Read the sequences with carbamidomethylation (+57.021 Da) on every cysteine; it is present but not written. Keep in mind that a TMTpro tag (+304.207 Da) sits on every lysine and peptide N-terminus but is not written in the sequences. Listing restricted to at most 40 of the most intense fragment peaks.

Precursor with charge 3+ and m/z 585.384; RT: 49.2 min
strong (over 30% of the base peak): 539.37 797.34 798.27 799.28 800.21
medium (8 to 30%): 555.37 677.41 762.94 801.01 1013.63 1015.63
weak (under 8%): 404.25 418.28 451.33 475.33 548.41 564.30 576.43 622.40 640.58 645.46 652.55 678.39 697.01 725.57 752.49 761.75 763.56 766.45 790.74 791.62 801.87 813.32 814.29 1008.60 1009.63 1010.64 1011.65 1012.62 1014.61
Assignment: GLGLKPEK (confident)
Modified residues: only the fixed ones
Chemical formula: C62[13C]21H143N13[15N]6O20
Intensity explained: 24%
Protein match: Lysophosphatidylcholine acyltransferase 1 (LPCAT1, Q8NF37)
Position in protein: 340-347
Species: Homo sapiens
Precursor neutral mass: 1753.130 Da
Fragment matches: 451.33 -> y1, 475.33 -> b2, 539.37 -> b5^2+, 555.37 -> y4^2+, 640.58 -> y6^2+, 645.46 -> b4, 652.55 -> b7^2+, 677.41 -> y3, 678.39 -> y3 M+1, 697.01 -> y7^2+

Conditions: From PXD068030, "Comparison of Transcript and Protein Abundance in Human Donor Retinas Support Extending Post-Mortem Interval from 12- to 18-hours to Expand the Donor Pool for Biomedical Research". The sample originates from Homo sapiens. The digesting enzyme was trypsin. MS instrument: Orbitrap Eclipse | fragmentation: CID. Fragment masses are of low resolution, good to about 0.5 m/z.